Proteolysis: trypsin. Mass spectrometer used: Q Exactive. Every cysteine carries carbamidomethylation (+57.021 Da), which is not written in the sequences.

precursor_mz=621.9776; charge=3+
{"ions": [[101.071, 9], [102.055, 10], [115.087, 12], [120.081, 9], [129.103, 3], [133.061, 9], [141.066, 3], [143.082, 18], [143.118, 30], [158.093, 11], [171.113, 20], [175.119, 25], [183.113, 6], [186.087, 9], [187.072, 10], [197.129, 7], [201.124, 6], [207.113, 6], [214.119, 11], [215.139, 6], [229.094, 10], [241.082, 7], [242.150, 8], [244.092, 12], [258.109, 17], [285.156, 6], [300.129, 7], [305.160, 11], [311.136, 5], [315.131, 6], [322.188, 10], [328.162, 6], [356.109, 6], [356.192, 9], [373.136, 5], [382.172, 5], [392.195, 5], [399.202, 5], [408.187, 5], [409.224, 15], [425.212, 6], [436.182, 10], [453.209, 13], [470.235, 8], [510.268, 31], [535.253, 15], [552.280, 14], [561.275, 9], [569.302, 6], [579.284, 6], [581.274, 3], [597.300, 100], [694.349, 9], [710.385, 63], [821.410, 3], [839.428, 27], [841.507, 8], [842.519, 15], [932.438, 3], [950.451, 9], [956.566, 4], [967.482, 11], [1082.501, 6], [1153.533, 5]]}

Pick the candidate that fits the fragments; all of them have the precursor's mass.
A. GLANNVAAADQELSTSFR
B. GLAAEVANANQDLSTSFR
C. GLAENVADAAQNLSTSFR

A, namely GLANNVAAADQELSTSFR. Counting the matched b and y ions gives 15 for A, 8 for B and 8 for C.

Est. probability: 99%
Interpreted peaks:
ion	m/z
Imm-Q	101.07
Imm-E	102.06
internal-AA-CO	115.09
Imm-F	120.08
internal-AA	143.08
a2	143.12
y1-NH3	158.09
b2	171.11
y1	175.12
internal-LS-H2O	183.11
internal-AN	186.09
internal-AD	187.07
internal-LS	201.12
internal-NV	214.12
internal-NN	229.09
b3	242.15
internal-DQ	244.09
internal-QE	258.11
internal-NVA	285.16
internal-ANN	300.13
y2-NH3	305.16
internal-ADQ	315.13
y2	322.19
internal-NNV	328.16
b4	356.19
internal-DQE	373.14
y3-NH3	392.20
internal-ANNV	399.20
y3	409.22
b5-NH3	453.21
b5	470.24
y4	510.27
b6-NH3	552.28
b6	569.30
y5-H2O	579.28
y5	597.30
b8-NH3	694.35
y6	710.39
y7-H2O	821.41
y7	839.43
y8-NH3	950.45
y8	967.48
y9	1082.50
y10	1153.53